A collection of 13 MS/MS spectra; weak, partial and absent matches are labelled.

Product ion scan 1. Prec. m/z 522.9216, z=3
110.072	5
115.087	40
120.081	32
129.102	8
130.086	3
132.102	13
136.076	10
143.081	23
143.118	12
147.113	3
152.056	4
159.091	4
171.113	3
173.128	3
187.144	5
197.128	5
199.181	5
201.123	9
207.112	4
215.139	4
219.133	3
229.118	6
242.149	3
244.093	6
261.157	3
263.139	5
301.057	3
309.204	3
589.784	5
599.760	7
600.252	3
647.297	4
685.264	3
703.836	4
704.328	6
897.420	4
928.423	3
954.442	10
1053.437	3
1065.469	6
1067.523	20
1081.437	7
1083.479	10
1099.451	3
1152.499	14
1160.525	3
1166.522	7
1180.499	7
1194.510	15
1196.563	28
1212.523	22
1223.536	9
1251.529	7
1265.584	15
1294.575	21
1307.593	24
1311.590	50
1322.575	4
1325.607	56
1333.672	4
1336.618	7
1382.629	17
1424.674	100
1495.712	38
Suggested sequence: unassigned

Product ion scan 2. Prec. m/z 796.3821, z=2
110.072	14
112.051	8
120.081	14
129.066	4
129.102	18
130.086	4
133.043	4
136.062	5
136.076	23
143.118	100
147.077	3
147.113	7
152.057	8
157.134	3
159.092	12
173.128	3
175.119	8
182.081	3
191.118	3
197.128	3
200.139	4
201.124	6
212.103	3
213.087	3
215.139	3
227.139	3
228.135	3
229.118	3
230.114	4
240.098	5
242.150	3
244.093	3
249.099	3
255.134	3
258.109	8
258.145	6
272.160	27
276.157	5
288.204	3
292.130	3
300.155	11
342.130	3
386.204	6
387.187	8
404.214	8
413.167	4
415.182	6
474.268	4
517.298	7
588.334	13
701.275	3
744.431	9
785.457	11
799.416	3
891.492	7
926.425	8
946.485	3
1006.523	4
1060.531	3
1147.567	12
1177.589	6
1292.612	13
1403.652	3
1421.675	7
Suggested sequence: [+57.0215]-IEDGNDFGVAIQEK
Reliability: 0.70
Peak assignments:
120.081 F immonium
129.102 y1-H2O+
130.086 y1-NH3+
143.118 a1+
147.113 y1+
228.135 int GVA
230.114 int QE-CO
240.098 int QE-H2O
242.150 int IQ
258.109 int QE
258.145 y2-H2O+
272.160 a2+
276.157 y2+
300.155 b2+
386.204 y3-H2O+
387.187 a3+
404.214 y3+
415.182 b3+
517.298 y4+
588.334 y5+
701.275 b6+
744.431 y7+
891.492 y8+
1006.523 y9+
1177.589 y11+
1292.612 y12+
1403.652 y13-H2O+

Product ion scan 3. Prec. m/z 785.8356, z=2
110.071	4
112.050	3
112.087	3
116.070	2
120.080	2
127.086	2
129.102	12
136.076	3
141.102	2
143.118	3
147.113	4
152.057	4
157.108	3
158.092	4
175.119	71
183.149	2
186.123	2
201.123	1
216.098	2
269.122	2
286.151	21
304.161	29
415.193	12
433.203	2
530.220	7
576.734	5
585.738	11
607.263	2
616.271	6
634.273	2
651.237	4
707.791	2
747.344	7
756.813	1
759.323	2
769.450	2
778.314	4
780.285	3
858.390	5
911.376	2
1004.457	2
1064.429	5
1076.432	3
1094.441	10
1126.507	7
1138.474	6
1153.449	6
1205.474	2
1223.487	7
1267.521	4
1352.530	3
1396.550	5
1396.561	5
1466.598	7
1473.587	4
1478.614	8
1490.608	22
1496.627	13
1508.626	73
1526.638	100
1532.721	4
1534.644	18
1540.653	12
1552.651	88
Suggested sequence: unknown

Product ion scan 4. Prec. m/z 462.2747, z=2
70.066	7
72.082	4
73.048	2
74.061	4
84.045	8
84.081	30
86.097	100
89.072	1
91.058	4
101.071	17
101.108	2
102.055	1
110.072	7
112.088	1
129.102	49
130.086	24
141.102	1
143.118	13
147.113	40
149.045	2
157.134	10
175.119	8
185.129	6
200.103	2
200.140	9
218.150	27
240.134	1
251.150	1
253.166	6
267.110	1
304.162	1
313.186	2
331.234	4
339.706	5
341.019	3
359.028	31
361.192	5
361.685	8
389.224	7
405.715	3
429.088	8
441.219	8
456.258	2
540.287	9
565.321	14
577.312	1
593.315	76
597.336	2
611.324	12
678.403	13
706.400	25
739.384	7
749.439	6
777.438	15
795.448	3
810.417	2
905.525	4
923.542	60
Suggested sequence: [+57.0215]-LREHLAK
Reliability: 0.55
Peak assignments:
84.045 E-H2O immonium
84.081 K-NH3 immonium
86.097 L/I immonium
101.108 K immonium
102.055 E immonium
110.072 H immonium
112.088 R-NH3 immonium
129.102 y1-H2O+
130.086 y1-NH3+
143.118 a1+
147.113 y1+
157.134 int LA-CO
185.129 int LA
200.140 y2-H2O+
218.150 y2+
251.150 int HL
267.110 int EH
331.234 y3+
389.224 b6++
456.258 b3+
565.321 a4+
593.315 b4+
597.336 y5+
678.403 a5+
706.400 b5+
749.439 a6+
777.438 b6+
923.542 prec+

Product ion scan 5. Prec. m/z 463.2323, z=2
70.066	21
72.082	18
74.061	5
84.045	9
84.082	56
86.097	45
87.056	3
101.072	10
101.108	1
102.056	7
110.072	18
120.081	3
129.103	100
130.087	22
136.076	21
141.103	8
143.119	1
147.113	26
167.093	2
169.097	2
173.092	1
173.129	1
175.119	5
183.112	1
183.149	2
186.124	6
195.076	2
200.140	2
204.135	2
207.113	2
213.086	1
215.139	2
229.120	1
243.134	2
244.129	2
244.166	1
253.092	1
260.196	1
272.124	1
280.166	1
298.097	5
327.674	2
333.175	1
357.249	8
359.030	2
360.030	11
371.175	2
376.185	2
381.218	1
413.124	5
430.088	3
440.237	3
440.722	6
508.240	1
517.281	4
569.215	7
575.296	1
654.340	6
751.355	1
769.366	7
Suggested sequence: [+57.0215]-VDHC[+57.0215]PIK
Reliability: 0.85
Modifications: carbamidomethylation on the N-terminus and carbamidomethylation on C4; Precursor error: +1.4 ppm; Species: Mus musculus
Peak assignments:
70.066 P immonium
72.082 V immonium
84.082 K-NH3 immonium
86.097 L/I immonium
101.108 K immonium
110.072 H immonium
129.103 a1+
130.087 y1-NH3+
147.113 y1+
244.129 a2+
253.092 int DH
260.196 y2+
272.124 b2+
298.097 int HC[+57.0215]
327.674 y5++
357.249 y3+
371.175 int C[+57.0215]PI
376.185 y6-H2O++
413.124 int DHC[+57.0215]
517.281 y4+
569.215 b4+
654.340 y5+
751.355 y6-H2O+
769.366 y6+

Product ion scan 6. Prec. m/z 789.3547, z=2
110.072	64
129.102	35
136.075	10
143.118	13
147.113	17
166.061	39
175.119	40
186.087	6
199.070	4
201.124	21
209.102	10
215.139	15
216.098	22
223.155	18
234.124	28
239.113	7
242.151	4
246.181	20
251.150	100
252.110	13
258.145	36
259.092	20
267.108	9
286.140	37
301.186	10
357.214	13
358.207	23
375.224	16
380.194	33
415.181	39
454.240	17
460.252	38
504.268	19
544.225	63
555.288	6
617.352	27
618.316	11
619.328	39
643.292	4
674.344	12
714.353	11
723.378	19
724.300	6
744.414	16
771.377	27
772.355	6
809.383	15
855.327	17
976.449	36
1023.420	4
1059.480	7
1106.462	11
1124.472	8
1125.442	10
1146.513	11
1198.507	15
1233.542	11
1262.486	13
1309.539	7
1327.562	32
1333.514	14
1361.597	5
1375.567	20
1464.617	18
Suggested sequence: IHEGC[+57.0215]EEPATHNAL
Reliability: 0.99
Modifications: carbamidomethylation on C5; Precursor error: +0.5 ppm; Specificity: one end was not made by the enzyme
Peak assignments:
110.072 H immonium
223.155 a2+
251.150 b2+
380.194 b3+
454.240 y4+
555.288 y5+
723.378 y7+
724.300 y13-NH3++
855.327 b7+
1023.420 b9+
1106.462 b10-H2O+
1124.472 b10+
1198.507 y11+
1309.539 y12-H2O+
1327.562 y12+
1375.567 b12+
1464.617 y13+

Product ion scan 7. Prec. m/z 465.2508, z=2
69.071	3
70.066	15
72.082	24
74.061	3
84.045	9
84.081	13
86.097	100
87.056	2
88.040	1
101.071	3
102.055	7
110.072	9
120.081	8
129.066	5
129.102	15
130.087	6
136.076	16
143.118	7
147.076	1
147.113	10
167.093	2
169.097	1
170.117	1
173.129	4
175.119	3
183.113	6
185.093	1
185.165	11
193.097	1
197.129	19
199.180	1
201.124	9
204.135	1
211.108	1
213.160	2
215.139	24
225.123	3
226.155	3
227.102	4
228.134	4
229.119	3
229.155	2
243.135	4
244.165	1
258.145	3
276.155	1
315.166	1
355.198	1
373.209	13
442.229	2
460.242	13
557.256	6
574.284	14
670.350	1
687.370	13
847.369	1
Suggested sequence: EILNSPEK
Reliability: 0.99
Modifications: none; Precursor error: +0.5 ppm; Specificity: one end was not made by the enzyme
Peak assignments:
70.066 P immonium
84.045 E-H2O immonium
84.081 K-NH3 immonium
86.097 L/I immonium
87.056 N immonium
102.055 a1+
129.102 y1-H2O+
130.087 y1-NH3+
147.113 y1+
185.093 int SP
215.139 a2+
225.123 b2-H2O+
227.102 int PE
228.134 int LN
243.135 b2+
258.145 y2-H2O+
276.155 y2+
315.166 int LNS
355.198 y3-H2O+
373.209 y3+
442.229 y4-H2O+
460.242 y4+
557.256 y5-NH3+
574.284 y5+
687.370 y6+

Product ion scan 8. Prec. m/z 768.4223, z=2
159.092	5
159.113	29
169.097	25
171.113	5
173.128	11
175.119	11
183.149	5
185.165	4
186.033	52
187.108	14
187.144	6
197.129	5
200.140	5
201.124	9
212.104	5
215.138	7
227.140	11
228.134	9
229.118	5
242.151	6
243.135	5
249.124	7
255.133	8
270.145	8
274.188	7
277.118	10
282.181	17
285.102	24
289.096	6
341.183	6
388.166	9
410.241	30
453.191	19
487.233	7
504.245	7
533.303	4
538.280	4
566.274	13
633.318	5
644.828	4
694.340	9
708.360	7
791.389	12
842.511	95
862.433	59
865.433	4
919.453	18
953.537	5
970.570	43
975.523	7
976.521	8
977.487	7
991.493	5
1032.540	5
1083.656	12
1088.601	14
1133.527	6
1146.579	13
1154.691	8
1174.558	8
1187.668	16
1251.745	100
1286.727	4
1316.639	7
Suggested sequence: no peptide assigned

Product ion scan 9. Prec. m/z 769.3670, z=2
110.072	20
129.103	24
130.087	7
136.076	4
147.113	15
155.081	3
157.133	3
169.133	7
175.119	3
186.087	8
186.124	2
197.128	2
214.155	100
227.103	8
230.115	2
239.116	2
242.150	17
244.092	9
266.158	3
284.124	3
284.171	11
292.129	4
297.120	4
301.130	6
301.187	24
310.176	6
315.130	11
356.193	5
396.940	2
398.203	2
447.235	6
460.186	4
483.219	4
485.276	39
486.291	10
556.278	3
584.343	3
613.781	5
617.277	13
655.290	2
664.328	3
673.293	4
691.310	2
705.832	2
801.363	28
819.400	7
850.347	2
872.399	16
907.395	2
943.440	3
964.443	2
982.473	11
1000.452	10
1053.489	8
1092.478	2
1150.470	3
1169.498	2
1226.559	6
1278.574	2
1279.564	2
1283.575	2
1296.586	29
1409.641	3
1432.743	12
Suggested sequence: [+57.0215]-AINEAYKEDYHK
Reliability: 0.70
Peak assignments:
110.072 H immonium
129.103 y1-H2O+
130.087 y1-NH3+
136.076 Y immonium
147.113 y1+
214.155 a2+
242.150 b2+
244.092 int NE
284.171 y2+
297.120 int NEA-H2O
301.130 int YH
315.130 int NEA
356.193 b3+
447.235 y3+
483.219 y7-NH3++
556.278 b5+
673.293 y5-H2O+
691.310 y5+
819.400 y6+
1278.574 y10-H2O+
1279.564 y10-NH3+
1296.586 y10+

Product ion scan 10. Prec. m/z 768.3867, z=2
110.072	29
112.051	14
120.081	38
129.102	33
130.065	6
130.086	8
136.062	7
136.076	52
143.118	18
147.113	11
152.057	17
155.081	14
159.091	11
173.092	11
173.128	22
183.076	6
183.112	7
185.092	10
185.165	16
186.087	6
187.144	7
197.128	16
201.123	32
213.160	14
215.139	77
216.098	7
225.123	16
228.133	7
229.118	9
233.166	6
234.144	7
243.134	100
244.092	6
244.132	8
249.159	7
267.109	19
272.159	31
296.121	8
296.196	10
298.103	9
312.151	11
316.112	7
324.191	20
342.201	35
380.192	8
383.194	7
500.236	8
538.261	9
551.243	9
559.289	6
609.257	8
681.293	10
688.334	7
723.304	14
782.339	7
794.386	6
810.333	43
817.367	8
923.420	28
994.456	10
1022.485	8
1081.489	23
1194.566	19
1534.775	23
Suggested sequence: ELVLSNNDLHEPGV
Reliability: 0.85
Modifications: none; Precursor error: -2.5 ppm; Species: Mus musculus; Specificity: one end was not made by the enzyme
Peak assignments:
110.072 H immonium
215.139 a2+
225.123 b2-H2O+
243.134 b2+
272.159 y3+
324.191 b3-H2O+
342.201 b3+
380.192 int LHE
383.194 y4-H2O+
538.261 y5+
559.289 b10-H2O++
994.456 y9+
1081.489 y10+
1194.566 y11+

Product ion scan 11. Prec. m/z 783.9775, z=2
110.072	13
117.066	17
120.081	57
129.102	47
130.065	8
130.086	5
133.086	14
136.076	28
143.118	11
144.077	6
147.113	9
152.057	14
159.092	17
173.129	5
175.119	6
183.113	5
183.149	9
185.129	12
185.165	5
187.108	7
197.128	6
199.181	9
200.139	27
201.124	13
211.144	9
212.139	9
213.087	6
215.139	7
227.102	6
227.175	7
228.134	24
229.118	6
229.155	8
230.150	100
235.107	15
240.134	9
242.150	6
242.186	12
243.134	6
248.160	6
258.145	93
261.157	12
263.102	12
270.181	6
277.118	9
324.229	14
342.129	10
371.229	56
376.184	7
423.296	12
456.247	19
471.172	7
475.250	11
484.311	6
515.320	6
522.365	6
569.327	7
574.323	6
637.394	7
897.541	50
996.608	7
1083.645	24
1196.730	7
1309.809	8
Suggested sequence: [+57.0215]-SILLSVPLLVVDNK
Reliability: 0.70
Peak assignments:
117.066 a1+
129.102 y1-H2O+
130.086 y1-NH3+
147.113 y1+
173.129 int LS-CO
183.113 int LS-H2O
183.149 int PL-CO
187.108 int SV
197.128 int VP
199.181 int IL-CO
201.124 int LS
211.144 int PL
227.175 int IL
230.150 a2+
240.134 b2-H2O+
258.145 b2+
261.157 y2+
324.229 int PLL
371.229 b3+
376.184 y3+
423.296 int VPLL
475.250 y4+
484.311 b4+
522.365 int PLLVV
574.323 y5+
637.394 int PLLVVD
897.541 y8+
996.608 y9+
1083.645 y10+
1196.730 y11+
1309.809 y12+

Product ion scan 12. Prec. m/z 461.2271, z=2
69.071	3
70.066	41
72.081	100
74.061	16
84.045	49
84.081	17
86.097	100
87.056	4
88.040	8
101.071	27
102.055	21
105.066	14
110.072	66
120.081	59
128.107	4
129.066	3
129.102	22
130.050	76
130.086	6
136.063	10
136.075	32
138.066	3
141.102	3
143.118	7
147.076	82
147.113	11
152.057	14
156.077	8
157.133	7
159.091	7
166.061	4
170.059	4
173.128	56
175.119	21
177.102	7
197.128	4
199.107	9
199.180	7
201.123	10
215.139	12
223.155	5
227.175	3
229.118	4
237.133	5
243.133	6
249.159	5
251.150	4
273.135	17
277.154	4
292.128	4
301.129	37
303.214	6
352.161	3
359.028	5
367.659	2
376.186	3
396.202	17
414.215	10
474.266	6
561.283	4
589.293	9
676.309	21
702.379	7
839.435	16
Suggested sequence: HYLFDVQ
Reliability: 0.95
Modifications: none; Precursor error: +0.5 ppm; Species: Mus musculus; Specificity: one end was not made by the enzyme
Peak assignments:
72.081 V immonium
84.045 Q-NH3 immonium
86.097 L/I immonium
88.040 D immonium
101.071 Q immonium
110.072 H immonium
120.081 F immonium
129.066 y1-H2O+
130.050 y1-NH3+
136.075 Y immonium
147.076 y1+
229.118 y2-NH3+
249.159 int YL-CO
273.135 a2+
277.154 int YL
301.129 b2+
376.186 int LFD
396.202 b3-H2O+
414.215 b3+
561.283 b4+
676.309 b5+

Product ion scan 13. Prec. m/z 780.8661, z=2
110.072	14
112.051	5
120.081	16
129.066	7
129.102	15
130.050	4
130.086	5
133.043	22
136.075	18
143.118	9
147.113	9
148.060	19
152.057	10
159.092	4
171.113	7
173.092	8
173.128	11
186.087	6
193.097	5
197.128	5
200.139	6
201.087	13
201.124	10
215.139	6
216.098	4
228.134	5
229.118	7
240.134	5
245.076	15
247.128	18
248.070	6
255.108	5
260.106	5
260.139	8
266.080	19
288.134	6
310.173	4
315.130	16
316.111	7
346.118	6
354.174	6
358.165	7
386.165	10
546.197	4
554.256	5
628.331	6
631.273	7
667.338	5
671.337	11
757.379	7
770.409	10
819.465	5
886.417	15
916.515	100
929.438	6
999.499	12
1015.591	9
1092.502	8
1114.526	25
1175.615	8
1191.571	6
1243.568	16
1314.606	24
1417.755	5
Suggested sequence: KQELEEELDEAVE
Reliability: 0.99
Modifications: none; Precursor error: -1.7 ppm; Species: Mus musculus; Specificity: one end was not made by the enzyme
Peak assignments:
130.050 y1-H2O+
148.060 y1+
229.118 y2-H2O+
240.134 b2-NH3+
247.128 y2+
316.111 int DEA
628.331 b5+
757.379 b6+
886.417 b7+
999.499 b8+
1114.526 b9+
1243.568 b10+
1314.606 b11+

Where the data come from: Sample origin: Mus musculus. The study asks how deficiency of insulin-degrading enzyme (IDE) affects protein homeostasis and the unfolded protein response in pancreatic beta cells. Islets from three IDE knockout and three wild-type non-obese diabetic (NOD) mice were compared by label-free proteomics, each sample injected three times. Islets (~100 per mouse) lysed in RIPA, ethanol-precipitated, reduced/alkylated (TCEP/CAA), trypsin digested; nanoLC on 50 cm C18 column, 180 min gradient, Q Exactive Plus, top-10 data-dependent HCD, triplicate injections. Digest: trypsin. Where isotope peaks gave a fragment's charge, it was converted to its singly charged m/z.